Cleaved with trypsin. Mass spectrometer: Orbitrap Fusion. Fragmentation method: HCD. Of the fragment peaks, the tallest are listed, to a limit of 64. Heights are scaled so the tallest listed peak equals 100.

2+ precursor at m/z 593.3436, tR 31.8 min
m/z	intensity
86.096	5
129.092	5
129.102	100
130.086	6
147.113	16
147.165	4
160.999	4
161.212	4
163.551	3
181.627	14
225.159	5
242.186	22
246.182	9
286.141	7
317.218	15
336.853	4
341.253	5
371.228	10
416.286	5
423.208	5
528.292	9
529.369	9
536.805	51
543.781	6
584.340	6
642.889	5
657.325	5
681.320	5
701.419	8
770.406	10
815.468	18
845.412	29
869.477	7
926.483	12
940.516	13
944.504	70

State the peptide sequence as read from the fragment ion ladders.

At charge 2+, a precursor m/z of 593.3436 gives a neutral mass of 1184.673 Da.

Starting from water plus a proton (19.018), the y series reads from the C-terminus:
y1 147.113: +128.095 = K
y2 246.182: +99.069 = V
y3 317.218: +71.036 = A
y4 416.286: +99.068 = V
y5 529.369: +113.083 = L/I
y7 701.419: +172.050 = a mass that would fit D + G
y8 815.468: +114.049 = N
y9 944.504: +129.036 = E
Between the last y ion and the whole peptide (MH+): 241.18 = a mass that would fit K + L/I

Stepping through the b ions from the N-terminus, beginning from a proton (1.007):
b2 242.186: +241.179 = a mass that would fit K + L/I
b3 371.228: +129.042 = E
b 657.325: +286.097 = a gap, not read here
b 770.406: +113.081 = L/I
b 869.477: +99.071 = V
b 940.516: +71.039 = A
Last b ion to whole peptide (MH+, less water): 227.15 = a mass that would fit A + R, or K + V

Together the steps give [241.179]EN[172.050]LVAVK, with each open stretch written as its mass. L = Leu or Ile.

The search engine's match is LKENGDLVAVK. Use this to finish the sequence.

LK accounts for the 241.179 gap (calc. 241.179).
GD accounts for the 172.050 gap (calc. 172.048).
Whole peptide: calculated 1184.676 Da, measured 1184.673.

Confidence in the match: 99%
Labelled peaks:
ion	m/z
y1	147.113
y2	246.182
y3	317.218
y4	416.286
y5	529.369
y7	701.419
y8	815.468
y9	944.504
y10^2+	536.805
b2	242.186
b3	371.228
b6	657.325
b7	770.406
b8	869.477
b9	940.516
y1-H2O	129.102
y1-NH3	130.086
y9-H2O	926.483
y10-NH3^2+	528.292
b2-NH3	225.159
parent-H2O^2+	584.340
int GDL	286.141
imm L/I	86.096